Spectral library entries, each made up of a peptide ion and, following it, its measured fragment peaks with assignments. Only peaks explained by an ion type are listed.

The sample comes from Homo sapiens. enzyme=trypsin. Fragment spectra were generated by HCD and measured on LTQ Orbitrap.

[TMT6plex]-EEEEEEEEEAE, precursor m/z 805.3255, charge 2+
102.055, 56.10% E immonium
148.060, 49.00% y1
201.087, 9.80% y2-18
219.097, 33.18% y2
230.170, 12.56% whole tag
231.097, 8.66% int EE-28
241.082, 68.99% int EE-18
259.092, 65.62% int EE
330.129, 4.76% y3-18
359.212, 10.03% b1
370.124, 21.20% int EEE-18
388.135, 7.61% int EEE
488.255, 16.69% b2
589.302, 5.71% a3
617.296, 34.77% b3
718.343, 6.64% a4
728.331, 5.84% b4-18
746.339, 62.11% b4
847.386, 16.32% a5
857.368, 7.71% b5-18
875.381, 97.12% b5
976.431, 16.63% a6
986.413, 8.68% b6-18
1004.423, 100.00% b6
1105.468, 16.28% a7
1115.457, 6.95% b7-18
1133.466, 63.67% b7
1234.513, 7.15% a8
1244.495, 4.54% b8-18
1262.506, 36.06% b8
1363.555, 3.06% a9
1391.552, 9.84% b9
Probability correct: 99%

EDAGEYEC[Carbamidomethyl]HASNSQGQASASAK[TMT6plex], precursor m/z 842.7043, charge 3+
101.071, 7.34% Q immonium
102.054, 4.95% a1
110.071, 2.20% H immonium
136.075, 6.23% Y immonium
159.076, 9.12% int AS
186.087, 12.79% int QG
187.071, 17.29% int DA
216.097, 5.63% int SQ
217.082, 3.41% a2
227.066, 9.74% b2-18
230.170, 19.08% whole tag
245.077, 17.11% b2
257.124, 5.03% int GQA
258.108, 9.91% int AGE
293.112, 4.01% int EY
298.103, 13.29% b3-18
316.113, 5.84% b3
350.134, 4.20% int GEY
355.125, 13.23% b4-18
369.134, 3.92% int C[Carbamidomethyl]HA
373.134, 5.36% b4
376.275, 44.12% y1
447.312, 41.06% y2
484.167, 12.73% b5-18
502.176, 6.83% b5
534.344, 96.97% y3
605.381, 66.80% y4
647.230, 4.05% b6-18
674.402, 4.98% y5-18
692.412, 100.00% y5
745.438, 4.96% y6-18
763.449, 60.50% y6
776.267, 4.45% b7-18
874.481, 4.27% y7-17
891.507, 7.26% y7
931.505, 3.62% y8-17
948.526, 21.31% y8
1144.393, 4.08% b10-18
1162.411, 4.16% b10
1249.443, 3.51% b11
1345.462, 3.85% b12-18
1363.482, 4.13% b12
1432.502, 3.78% b13-18
Probability correct: 99%